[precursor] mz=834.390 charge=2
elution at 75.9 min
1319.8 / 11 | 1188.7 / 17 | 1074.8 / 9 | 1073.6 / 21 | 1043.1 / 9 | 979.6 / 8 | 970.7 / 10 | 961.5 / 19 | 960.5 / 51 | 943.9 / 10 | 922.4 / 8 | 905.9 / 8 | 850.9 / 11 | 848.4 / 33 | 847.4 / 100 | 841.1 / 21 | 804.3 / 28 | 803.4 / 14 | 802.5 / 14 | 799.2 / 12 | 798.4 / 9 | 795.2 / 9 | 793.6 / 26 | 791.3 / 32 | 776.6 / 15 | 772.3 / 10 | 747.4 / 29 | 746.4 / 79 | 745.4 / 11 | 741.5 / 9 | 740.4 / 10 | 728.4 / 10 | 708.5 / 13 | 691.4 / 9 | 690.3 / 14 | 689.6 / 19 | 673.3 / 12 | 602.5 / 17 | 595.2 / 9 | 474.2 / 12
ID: M(ox)SNMDLLTGSQGEIR
Posterior probability: 0.80
Could also be: MSNM(ox)DLLTGSQGEIR (0.15)
Measured neutral mass: 1666.765 Da
Fragment ions, taking the likeliest candidate:
847.4 → y8
746.4 → y7
960.5 → y9
848.4 → y8 13C
747.4 → y7 13C
804.3 → b7-NH3
1073.6 → y10
689.6 → y6
1188.7 → y11
602.5 → y5
803.4 → b7-H2O
690.3 → b6-H2O
708.5 → b6 or y13-H2O(2+)
474.2 → y4
1319.8 → y12
728.4 → y7-H2O
595.2 → b5
922.4 → b8
979.6 → b9

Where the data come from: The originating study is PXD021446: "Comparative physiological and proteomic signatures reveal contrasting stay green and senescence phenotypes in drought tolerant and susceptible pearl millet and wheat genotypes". Organisms in this study: Triticum aestivum and [Pennisetum] glaucum subsp. monodii. Sample details: extract: total protein, SDS-PAGE pre-fractionated, in-gel tryptic digest. Enzyme: trypsin. For these measurements the instrument was LTQ Orbitrap Elite and fragmentation was done by CID. Fragment tolerance: 0.5 m/z.